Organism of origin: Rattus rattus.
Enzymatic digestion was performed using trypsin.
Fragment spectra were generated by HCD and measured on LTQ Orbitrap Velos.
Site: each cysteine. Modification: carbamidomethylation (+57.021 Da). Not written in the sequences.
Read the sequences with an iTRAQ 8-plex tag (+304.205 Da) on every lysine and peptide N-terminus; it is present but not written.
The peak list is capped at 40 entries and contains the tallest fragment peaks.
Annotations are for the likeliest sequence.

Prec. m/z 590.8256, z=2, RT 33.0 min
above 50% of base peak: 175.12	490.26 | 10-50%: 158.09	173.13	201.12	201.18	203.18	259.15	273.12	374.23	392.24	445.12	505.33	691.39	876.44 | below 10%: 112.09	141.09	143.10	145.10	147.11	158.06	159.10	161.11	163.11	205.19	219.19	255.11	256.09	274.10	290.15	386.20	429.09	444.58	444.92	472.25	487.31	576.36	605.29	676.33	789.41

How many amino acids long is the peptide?
Residues: 8.

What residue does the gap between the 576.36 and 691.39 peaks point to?
The residue mass of aspartate (D) is 115.03, which matches the gap of 115.03.

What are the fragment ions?
112.09: immonium R-NH3; 158.09: y1-NH3; 173.13: SL-CO internal; 175.12: y1; 201.12: SL internal; 256.09: ADS-H2O internal; 273.12: y2-NH3; 274.10: ADS internal; 290.15: y2; 386.20: y3-NH3; 392.24: b1; 472.25: y4-H2O; 487.31: b2-H2O; 490.26: y4; 505.33: b2; 576.36: b3; 605.29: y5; 676.33: y6; 691.39: b4; 789.41: y7

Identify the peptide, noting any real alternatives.
1. SLADSLDR (high)

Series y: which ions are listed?
y1, y2, y4, y5, y6 and y7.

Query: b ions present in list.
b1, b2, b3 and b4.

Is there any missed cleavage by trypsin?
No, none.

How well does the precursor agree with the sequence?
Using the theoretical m/z of 590.8274, one obtains an error of -3.0 ppm.